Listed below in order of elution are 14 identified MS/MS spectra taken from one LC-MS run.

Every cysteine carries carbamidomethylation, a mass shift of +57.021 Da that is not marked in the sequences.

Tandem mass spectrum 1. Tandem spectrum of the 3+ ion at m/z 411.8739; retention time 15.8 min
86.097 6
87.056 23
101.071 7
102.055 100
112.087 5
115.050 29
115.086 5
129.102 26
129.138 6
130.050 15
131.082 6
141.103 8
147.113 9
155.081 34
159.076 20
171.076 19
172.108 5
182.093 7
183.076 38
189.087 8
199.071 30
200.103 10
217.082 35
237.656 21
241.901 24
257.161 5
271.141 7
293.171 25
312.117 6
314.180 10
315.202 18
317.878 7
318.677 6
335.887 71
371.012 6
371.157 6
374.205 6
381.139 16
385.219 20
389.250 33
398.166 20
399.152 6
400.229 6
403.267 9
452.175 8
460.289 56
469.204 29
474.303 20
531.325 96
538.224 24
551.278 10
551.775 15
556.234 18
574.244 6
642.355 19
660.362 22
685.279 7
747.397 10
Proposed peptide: QAESASEAAK(+114.04)K
Assignment confidence: confident
Matched peaks: 101.07 a1 | 102.06 imm E | 129.10 y1-H2O | 147.11 y1 | 172.11 a2 | 182.09 b2-H2O | 183.08 b2-NH3 | 200.10 b2 | 312.12 b3-NH3 | 374.21 y6 2+ | 385.22 internal-AAK(+114.04) | 389.25 y2 | 398.17 b4-H2O | 399.15 b4-NH3 | 460.29 y3 | 469.20 b5-H2O | 531.33 y4 | 556.23 b6-H2O | 574.24 b6 | 642.36 y5-H2O | 660.36 y5 | 685.28 b7-H2O | 747.40 y6

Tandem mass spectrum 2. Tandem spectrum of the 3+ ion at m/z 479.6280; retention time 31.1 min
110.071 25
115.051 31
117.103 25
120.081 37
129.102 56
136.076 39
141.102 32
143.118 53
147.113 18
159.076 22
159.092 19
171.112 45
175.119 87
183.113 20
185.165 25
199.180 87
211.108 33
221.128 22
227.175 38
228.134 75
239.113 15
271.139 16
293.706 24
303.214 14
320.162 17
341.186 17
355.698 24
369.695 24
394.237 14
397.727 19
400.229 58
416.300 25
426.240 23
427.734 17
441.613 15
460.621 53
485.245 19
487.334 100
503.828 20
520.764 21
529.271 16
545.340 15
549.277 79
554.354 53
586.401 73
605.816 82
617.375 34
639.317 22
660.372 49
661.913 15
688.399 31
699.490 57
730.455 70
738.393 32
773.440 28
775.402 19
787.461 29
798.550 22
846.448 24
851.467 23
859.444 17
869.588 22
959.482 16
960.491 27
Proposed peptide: SK(+114.04)THAVLVALKR
Assignment confidence: confident
Matched peaks: 110.07 imm H | 175.12 y1 | 293.71 y5 2+ | 303.21 y2 | 320.16 b5 2+ | 369.70 b6 2+ | 416.30 y3 | 426.24 b7 2+ | 487.33 y4 | 503.83 y9 2+ | 545.34 y10-H2O 2+ | 554.35 y10 2+ | 586.40 y5 | 639.32 b5 | 699.49 y6 | 738.39 b6 | 798.55 y7 | 851.47 b7 | 869.59 y8

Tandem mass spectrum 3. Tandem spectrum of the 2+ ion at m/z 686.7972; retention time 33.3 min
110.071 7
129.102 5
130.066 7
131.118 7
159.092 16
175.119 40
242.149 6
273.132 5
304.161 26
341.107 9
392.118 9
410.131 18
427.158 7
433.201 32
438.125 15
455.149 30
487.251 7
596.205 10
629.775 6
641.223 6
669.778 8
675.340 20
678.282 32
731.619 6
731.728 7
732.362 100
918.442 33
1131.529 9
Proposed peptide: (-17.03)-QDNNWGK(+114.04)EER
Assignment confidence: confident
Matched peaks: 159.09 imm W | 175.12 y1 | 304.16 y2 | 341.11 b3 | 427.16 a4 | 433.20 y3 | 438.13 b4-NH3 | 455.15 b4 | 641.22 b5 | 675.34 y4 | 678.28 prec-NH3 2+ | 732.36 y5 | 918.44 y6

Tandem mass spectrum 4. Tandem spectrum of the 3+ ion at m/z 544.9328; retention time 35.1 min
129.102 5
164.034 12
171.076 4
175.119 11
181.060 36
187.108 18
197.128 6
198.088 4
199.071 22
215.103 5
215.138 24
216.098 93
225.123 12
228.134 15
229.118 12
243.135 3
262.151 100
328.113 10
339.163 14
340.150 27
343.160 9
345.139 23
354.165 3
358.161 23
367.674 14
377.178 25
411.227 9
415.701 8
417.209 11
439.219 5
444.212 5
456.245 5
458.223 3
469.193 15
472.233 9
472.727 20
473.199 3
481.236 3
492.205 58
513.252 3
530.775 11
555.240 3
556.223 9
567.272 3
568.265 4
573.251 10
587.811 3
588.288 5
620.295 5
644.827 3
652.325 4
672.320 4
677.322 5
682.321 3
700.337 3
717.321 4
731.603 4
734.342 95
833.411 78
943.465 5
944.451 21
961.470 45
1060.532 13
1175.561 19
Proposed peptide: SQELDVQVK(+114.04)DDSR
Assignment confidence: confident
Matched peaks: 175.12 y1 | 187.11 internal-DV-CO | 198.09 b2-H2O | 199.07 b2-NH3 | 215.10 internal-DV | 215.14 internal-EL-CO | 216.10 b2 | 225.12 internal-EL-H2O | 228.13 internal-VQ | 229.12 internal-LD | 243.14 internal-EL | 262.15 y2 | 328.11 b3-NH3 | 340.15 internal-ELD-H2O | 343.16 internal-DVQ | 345.14 b3 | 358.16 internal-ELD | 367.67 y5 2+ | 377.18 y3 | 417.21 y6 2+ | 456.25 internal-LDVQ | 458.22 b4 | 472.23 y7-H2O 2+ | 472.73 y7-NH3 2+ | 473.20 internal-K(+114.04)DD | 481.24 y7 2+ | 492.21 y4 | 530.78 y8 2+ | 555.24 b5-H2O | 556.22 b5-NH3 | 573.25 b5 | 588.29 y9 2+ | 620.30 b10-NH3 2+ | 644.83 y10 2+ | 672.32 b6 | 677.32 b11-H2O 2+ | 700.34 y11-H2O 2+ | 717.32 y5-NH3 | 734.34 y5 | 833.41 y6 | 943.47 y7-H2O | 944.45 y7-NH3 | 961.47 y7 | 1060.53 y8 | 1175.56 y9

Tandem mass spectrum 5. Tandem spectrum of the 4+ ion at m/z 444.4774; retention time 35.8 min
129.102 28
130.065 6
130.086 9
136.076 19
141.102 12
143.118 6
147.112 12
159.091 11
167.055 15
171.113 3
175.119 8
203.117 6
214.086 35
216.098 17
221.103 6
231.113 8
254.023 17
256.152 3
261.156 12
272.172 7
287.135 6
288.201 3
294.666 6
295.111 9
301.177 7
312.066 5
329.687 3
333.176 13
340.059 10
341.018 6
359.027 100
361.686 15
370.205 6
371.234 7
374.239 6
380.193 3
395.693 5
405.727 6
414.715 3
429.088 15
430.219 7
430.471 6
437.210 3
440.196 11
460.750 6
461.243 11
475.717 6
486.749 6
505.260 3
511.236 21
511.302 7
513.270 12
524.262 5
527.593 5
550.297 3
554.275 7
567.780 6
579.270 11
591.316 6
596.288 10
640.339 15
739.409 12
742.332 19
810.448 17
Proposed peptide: FM(+15.99)GK(+114.04)GVSQAVEHINK
Assignment confidence: confident
Matched peaks: 129.10 y1-H2O | 130.09 y1-NH3 | 147.11 y1 | 231.11 b2-CH4SO | 256.15 y4 2+ | 261.16 y2 | 287.14 internal-SQA | 295.11 b2 | 370.21 y6 2+ | 374.24 y3 | 380.19 internal-EHI | 405.73 y7 2+ | 437.21 internal-AVEH | 460.75 y8-H2O 2+ | 461.24 y8-NH3 2+ | 511.30 y4 | 513.27 y9 2+ | 591.32 y11 2+ | 640.34 y5 | 739.41 y6 | 810.45 y7

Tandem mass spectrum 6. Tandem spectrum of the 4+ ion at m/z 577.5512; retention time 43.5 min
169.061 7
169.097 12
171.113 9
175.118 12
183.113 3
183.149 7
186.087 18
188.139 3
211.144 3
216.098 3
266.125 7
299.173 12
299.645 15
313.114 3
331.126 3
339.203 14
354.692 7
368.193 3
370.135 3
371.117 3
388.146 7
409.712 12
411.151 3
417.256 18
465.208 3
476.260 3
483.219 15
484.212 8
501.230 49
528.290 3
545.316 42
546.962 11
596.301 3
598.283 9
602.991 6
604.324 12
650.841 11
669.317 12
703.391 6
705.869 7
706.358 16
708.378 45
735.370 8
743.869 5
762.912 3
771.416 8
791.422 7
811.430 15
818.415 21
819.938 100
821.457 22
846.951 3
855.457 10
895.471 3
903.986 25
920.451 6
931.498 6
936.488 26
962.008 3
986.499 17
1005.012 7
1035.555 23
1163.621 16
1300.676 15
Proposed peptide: LGQSDPAPLQHQVDIYQK(+114.04)R
Assignment confidence: confident
Matched peaks: 169.10 internal-PA | 171.11 b2 | 175.12 y1 | 183.15 internal-PL-CO | 186.09 internal-GQ | 211.14 internal-PL | 216.10 internal-QS | 266.13 internal-QH | 299.17 b3 | 313.11 internal-QSD-H2O | 331.13 internal-QSD | 339.20 internal-PLQ | 354.69 y4 2+ | 368.19 b4-H2O | 388.15 internal-GQSD | 417.26 y2 | 476.26 internal-PLQH | 483.22 b5-H2O | 501.23 b5 | 528.29 y3-NH3 | 545.32 y3 | 546.96 y12 3+ | 598.28 b6 | 602.99 y14 3+ | 604.32 internal-PLQHQ | 650.84 y9 2+ | 669.32 b7 | 703.39 internal-PLQHQV | 705.87 y10-H2O 2+ | 706.36 y10-NH3 2+ | 708.38 y4 | 743.87 b14 2+ | 771.42 y11 2+ | 811.43 y12-NH3 2+ | 819.94 y12 2+ | 821.46 y5 | 846.95 y13-NH3 2+ | 855.46 y13 2+ | 895.47 y14-NH3 2+ | 903.99 y14 2+ | 936.49 y6 | 1005.01 y16 2+ | 1035.56 y7 | 1163.62 y8 | 1300.68 y9

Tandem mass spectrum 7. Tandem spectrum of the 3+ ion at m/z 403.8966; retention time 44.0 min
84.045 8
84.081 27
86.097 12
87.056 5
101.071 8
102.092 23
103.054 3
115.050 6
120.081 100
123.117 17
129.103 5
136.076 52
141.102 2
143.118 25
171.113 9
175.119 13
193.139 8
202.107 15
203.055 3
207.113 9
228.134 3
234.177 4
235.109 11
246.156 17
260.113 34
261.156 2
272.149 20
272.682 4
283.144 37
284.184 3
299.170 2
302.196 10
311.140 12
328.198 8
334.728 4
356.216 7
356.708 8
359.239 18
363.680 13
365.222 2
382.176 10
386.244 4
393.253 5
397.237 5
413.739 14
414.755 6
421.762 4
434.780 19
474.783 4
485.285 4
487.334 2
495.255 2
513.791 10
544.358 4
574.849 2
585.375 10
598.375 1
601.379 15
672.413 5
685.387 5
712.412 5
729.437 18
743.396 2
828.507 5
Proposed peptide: FYAVQK(+114.04)LAR
Assignment confidence: confident
Matched peaks: 84.05 imm Q-NH3 | 86.10 imm L/I | 101.07 imm Q | 120.08 imm F | 136.08 imm Y | 143.12 internal-AV-CO | 171.11 internal-AV | 175.12 y1 | 207.11 internal-YA-CO | 228.13 internal-VQ | 235.11 internal-YA | 246.16 y2 | 283.14 a2 | 299.17 internal-AVQ | 311.14 b2 | 356.71 y5-NH3 2+ | 359.24 y3 | 365.22 y5 2+ | 382.18 b3 | 414.76 y6 2+ | 601.38 y4 | 712.41 y5-NH3 | 729.44 y5 | 828.51 y6

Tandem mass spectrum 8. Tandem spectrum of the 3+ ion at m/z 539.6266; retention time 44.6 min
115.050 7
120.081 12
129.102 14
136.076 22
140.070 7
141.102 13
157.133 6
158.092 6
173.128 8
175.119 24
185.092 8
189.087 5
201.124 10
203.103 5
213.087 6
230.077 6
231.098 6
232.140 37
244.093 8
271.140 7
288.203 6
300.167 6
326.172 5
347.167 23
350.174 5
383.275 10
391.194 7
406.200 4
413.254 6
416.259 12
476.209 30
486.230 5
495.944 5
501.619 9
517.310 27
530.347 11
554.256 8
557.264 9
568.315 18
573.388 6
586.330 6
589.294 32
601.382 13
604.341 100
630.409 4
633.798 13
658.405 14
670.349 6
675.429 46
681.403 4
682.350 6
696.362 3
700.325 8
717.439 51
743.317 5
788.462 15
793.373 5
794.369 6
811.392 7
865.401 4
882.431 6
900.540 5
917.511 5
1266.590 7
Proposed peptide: ETLK(+114.04)NEALSTQLR
Assignment confidence: confident
Matched peaks: 158.09 y1-NH3 | 175.12 y1 | 203.10 a2 | 213.09 b2-H2O | 231.10 b2 | 288.20 y2 | 326.17 b3-H2O | 406.20 b6-H2O 2+ | 416.26 y3 | 486.23 internal-K(+114.04)NE | 517.31 y4 | 557.26 internal-K(+114.04)NEA | 604.34 y5 | 682.35 b5-H2O | 788.46 y7 | 811.39 b6-H2O | 882.43 b7-H2O | 917.51 y8

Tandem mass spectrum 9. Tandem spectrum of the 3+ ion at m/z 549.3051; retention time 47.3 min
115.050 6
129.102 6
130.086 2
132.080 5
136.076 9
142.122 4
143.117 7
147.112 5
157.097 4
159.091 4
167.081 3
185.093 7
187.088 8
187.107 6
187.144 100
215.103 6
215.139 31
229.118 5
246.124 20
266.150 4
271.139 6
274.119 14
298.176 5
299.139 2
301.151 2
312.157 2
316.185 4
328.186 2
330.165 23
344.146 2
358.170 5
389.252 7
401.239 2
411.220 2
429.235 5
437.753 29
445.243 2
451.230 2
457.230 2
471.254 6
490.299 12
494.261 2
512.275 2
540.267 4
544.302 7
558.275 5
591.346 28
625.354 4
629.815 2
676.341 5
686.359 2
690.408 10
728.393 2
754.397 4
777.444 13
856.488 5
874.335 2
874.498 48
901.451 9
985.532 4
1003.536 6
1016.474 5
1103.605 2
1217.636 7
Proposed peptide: TITLDVEPSVTTK(+114.04)K
Assignment confidence: confident
Matched peaks: 129.10 y1-H2O | 130.09 y1-NH3 | 147.11 y1 | 157.10 internal-PS-CO | 167.08 internal-PS-H2O | 185.09 internal-PS | 187.11 internal-SV | 187.14 a2 | 215.10 internal-DV | 215.14 b2 | 229.12 internal-LD | 298.18 b3-H2O | 312.16 internal-TLD-H2O | 316.19 b3 | 328.19 internal-LDV | 330.17 internal-TLD | 344.15 internal-DVE | 389.25 y2 | 429.24 y7-NH3 2+ | 437.75 y7 2+ | 445.24 internal-TTK(+114.04) | 457.23 internal-LDVE | 490.30 y3 | 544.30 b5 | 591.35 y4 | 625.35 b6-H2O | 690.41 y5 | 728.39 internal-PSVTTK(+114.04) | 754.40 b7-H2O | 777.44 y6 | 856.49 y7-H2O | 874.50 y7 | 985.53 y8-H2O | 1003.54 y8 | 1217.64 y10

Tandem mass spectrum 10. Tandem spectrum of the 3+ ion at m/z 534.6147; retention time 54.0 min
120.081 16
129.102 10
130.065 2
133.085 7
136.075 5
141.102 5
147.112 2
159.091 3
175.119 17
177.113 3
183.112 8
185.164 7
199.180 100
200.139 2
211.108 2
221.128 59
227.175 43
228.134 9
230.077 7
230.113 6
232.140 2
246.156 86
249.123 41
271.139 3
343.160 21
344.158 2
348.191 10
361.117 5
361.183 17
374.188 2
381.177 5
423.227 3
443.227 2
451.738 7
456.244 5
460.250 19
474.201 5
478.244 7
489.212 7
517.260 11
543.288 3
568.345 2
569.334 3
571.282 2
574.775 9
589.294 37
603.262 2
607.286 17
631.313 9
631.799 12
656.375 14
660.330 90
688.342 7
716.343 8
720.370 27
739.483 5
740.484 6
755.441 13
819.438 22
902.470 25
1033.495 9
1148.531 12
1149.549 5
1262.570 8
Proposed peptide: ILLNDMK(+114.04)AEVDAR
Assignment confidence: confident
Matched peaks: 175.12 y1 | 199.18 a2 | 200.14 internal-LN-CO | 227.18 b2 | 228.13 internal-LN | 230.08 internal-ND | 246.16 y2 | 343.16 internal-LND | 344.16 y3-NH3 | 361.12 internal-NDM | 361.18 y3 | 374.19 internal-MK(+114.04) | 443.23 y4-NH3 | 451.74 y7 2+ | 456.24 internal-LLND | 460.25 y4 | 474.20 internal-LNDM | 489.21 internal-DMK(+114.04) | 517.26 y8 2+ | 569.33 b5 | 571.28 y5-H2O | 574.78 y9 2+ | 589.29 y5 | 631.80 y10 2+ | 660.33 y6 | 688.34 y11 2+ | 902.47 y7 | 1033.50 y8 | 1148.53 y9 | 1262.57 y10

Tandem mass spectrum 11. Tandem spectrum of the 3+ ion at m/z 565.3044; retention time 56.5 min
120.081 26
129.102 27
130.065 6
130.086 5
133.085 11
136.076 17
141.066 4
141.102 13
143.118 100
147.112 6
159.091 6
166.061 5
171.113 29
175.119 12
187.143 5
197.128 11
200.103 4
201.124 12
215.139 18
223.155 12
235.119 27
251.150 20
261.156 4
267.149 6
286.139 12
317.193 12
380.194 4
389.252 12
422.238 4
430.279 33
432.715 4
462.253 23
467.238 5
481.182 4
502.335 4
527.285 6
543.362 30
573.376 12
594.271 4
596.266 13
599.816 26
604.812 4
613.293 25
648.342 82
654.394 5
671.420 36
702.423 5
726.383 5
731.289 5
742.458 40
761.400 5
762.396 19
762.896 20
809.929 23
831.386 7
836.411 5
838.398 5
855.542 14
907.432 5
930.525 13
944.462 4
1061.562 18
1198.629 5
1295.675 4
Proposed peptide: AVDIPHMDIEALK(+114.04)K
Assignment confidence: confident
Matched peaks: 129.10 y1-H2O | 130.09 y1-NH3 | 143.12 a2 | 147.11 y1 | 171.11 b2 | 286.14 b3 | 389.25 y2 | 502.34 y3 | 573.38 y4 | 594.27 internal-PHMDI | 599.82 y9 2+ | 648.34 y10 2+ | 702.42 y5 | 762.40 y12 2+ | 762.90 y12 2+ isotope | 930.53 y7 | 1061.56 y8 | 1198.63 y9 | 1295.68 y10

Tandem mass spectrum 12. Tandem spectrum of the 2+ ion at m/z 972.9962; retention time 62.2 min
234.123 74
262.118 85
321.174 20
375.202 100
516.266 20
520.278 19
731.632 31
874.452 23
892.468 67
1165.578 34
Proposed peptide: NFLYK(+114.04)CIGTTLGAASSK
Assignment confidence: probable
Matched peaks: 234.12 a2 | 262.12 b2 | 321.17 y3 | 375.20 b3 | 520.28 y6 | 874.45 y10-H2O | 892.47 y10 | 1165.58 y12

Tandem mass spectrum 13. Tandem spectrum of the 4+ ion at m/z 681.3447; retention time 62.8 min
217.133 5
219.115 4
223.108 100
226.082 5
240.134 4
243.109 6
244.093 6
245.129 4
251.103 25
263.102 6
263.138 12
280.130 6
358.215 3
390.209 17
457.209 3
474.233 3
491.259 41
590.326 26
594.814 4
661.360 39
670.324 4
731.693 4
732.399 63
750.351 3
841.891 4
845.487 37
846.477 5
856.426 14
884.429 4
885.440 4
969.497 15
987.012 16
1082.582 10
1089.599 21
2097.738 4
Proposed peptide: SYENQKPPFDAK(+114.04)NPFLAAVTTNR
Assignment confidence: probable
Matched peaks: 217.13 internal-PF-CO | 223.11 a2 | 226.08 internal-EN-H2O | 243.11 internal-NQ | 244.09 internal-EN | 245.13 internal-PF | 251.10 b2 | 263.10 internal-FD | 358.22 internal-PFL | 390.21 y3 | 457.21 internal-PPFD | 474.23 y4-NH3 | 491.26 y4 | 590.33 y5 | 661.36 y6 | 732.40 y7 | 750.35 b6 | 845.49 y8 | 987.01 y17 2+ | 1089.60 y10

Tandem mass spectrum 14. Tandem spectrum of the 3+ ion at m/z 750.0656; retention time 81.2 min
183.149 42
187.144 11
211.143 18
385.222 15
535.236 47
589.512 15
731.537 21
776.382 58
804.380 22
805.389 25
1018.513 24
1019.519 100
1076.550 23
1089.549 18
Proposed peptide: LPPPGEDLVQLAK(+114.04)AAVSGDEK
Assignment confidence: probable
Matched peaks: 183.15 a2 | 211.14 b2 | 535.24 y5 | 776.38 y8 | 1018.51 y9 | 1019.52 y19 2+ | 1089.55 y10

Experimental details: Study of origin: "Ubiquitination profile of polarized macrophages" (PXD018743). Sample from Mus musculus. Experimental condition: material: macrophages; treatment: vehicle (PBS); extract: K-ε-GG ubiquitin remnant peptide enrichment. The peptides result from digestion with trypsin. Instrument: Q Exactive; fragmentation: HCD.